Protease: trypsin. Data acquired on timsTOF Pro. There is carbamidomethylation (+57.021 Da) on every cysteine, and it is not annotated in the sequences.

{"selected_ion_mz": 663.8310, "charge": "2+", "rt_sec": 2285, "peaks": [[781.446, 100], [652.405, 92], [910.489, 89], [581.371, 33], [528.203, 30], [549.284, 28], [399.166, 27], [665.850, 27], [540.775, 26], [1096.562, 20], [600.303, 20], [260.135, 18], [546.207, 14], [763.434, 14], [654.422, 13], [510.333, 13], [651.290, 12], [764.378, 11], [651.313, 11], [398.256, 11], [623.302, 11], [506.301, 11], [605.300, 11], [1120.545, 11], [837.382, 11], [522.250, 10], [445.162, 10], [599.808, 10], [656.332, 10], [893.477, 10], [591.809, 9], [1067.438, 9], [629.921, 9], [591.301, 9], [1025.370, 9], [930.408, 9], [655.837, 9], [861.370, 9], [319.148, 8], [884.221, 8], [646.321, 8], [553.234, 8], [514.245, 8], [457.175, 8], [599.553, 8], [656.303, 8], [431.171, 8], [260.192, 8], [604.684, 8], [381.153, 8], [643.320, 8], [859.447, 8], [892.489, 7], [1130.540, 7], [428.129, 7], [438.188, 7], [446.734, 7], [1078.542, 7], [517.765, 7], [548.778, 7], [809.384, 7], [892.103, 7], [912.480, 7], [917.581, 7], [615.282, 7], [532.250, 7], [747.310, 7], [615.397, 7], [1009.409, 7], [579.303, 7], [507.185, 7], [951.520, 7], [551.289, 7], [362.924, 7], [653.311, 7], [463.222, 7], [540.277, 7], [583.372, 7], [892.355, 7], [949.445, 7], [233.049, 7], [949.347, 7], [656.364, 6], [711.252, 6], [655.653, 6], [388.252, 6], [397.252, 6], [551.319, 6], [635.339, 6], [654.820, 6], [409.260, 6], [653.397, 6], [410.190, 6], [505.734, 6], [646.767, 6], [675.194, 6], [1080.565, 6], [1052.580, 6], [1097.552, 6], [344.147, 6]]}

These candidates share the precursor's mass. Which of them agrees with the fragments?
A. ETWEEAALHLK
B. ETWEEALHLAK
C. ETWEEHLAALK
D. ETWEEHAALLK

Answer: A
The matched b and y ions number 8 for A, 5 for B, 4 for C and 4 for D.

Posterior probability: 0.99
Peak annotations:
mz,ion
781.45,y7
652.41,y6
910.49,y8
581.37,y5
528.20,b4-H2O
1096.56,y9
546.21,b4
763.43,y7-H2O
510.33,y4
930.41,b8
260.19,y2
540.28,y9-NH3^2+
397.25,y3
654.82,precursor-H2O^2+